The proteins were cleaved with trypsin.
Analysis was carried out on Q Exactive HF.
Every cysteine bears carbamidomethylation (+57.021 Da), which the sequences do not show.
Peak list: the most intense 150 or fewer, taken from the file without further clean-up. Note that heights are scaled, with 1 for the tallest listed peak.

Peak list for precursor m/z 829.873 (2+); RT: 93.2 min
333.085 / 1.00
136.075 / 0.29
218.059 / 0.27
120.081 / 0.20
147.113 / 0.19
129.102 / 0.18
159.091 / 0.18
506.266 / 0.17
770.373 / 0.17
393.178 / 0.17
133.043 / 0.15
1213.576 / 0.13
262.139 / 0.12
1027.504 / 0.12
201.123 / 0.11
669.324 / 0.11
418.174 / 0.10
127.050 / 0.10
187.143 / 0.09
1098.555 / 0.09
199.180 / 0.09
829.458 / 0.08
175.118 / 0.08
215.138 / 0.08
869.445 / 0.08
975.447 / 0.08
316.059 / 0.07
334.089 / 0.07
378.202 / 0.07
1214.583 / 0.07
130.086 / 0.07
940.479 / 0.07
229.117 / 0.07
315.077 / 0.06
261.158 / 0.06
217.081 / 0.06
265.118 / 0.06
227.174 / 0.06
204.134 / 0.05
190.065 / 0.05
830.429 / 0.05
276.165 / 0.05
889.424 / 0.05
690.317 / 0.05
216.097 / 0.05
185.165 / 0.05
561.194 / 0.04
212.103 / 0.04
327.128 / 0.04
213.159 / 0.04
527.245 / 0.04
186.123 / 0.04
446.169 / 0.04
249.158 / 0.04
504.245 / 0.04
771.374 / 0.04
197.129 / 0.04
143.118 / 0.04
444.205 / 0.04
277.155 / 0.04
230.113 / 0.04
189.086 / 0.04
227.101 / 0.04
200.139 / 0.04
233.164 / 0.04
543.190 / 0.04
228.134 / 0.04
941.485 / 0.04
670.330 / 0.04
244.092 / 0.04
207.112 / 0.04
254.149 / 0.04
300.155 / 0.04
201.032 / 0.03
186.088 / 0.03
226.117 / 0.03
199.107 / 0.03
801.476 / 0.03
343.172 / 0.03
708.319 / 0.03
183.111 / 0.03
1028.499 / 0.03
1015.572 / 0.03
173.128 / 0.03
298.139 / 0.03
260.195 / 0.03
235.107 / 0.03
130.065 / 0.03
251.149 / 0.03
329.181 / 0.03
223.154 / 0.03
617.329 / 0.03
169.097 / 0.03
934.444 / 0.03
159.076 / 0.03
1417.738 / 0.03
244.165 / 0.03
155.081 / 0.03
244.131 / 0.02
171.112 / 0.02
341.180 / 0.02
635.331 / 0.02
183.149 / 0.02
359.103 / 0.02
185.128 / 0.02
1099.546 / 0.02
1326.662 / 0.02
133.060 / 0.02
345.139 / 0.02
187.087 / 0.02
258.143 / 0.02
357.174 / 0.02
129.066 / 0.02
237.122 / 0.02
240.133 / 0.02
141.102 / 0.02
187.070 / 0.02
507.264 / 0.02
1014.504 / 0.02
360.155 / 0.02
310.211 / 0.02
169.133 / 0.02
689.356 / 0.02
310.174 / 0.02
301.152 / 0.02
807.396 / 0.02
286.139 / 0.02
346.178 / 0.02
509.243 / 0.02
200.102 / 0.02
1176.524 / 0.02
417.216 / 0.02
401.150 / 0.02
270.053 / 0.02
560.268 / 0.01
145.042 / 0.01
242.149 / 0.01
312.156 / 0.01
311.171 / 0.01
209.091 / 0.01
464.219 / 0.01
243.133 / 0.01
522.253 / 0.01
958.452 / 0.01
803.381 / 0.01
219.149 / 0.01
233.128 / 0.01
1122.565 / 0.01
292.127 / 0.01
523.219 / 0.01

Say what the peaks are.
147.113,y1
262.139,y2
393.178,y3
506.266,y4
669.324,y5
770.373,y6
869.445,y7
940.479,y8
1027.504,y9
1098.555,y10
1213.576,y11
1326.662,y12
218.059,b2
333.085,b3
446.169,b4
561.194,b5
129.102,y1-H2O
130.086,y1-NH3
244.131,y2-H2O
315.077,b3-H2O
543.190,b5-H2O
133.043,a1
190.065,a2
418.174,a4
143.118,internal AV-CO
159.076,internal AS
171.112,internal AV
173.128,internal VT-CO
183.111,internal VT-H2O
187.070,internal DA
201.123,internal VT
212.103,internal ASA-H2O
229.117,internal DI
230.113,internal ASA
237.122,internal TY-CO
240.133,internal SAV-H2O
249.158,internal YL-CO
258.143,internal SAV
265.118,internal TY
277.155,internal YL
286.139,internal GDI
300.155,internal IDA
329.181,internal ASAV
345.139,internal DASA
378.202,internal TYL
509.243,internal TYLM
523.219,internal YLMD
136.075,imm Y
334.089,b3 M+1
670.330,y5 M+1
771.374,y6 M+1
941.485,y8 M+1
1028.499,y9 M+1
1214.583,y11 M+1

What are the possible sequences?
CGDIDASAVTYLMDK, 99%

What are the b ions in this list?
b2, b3, b4 and b5.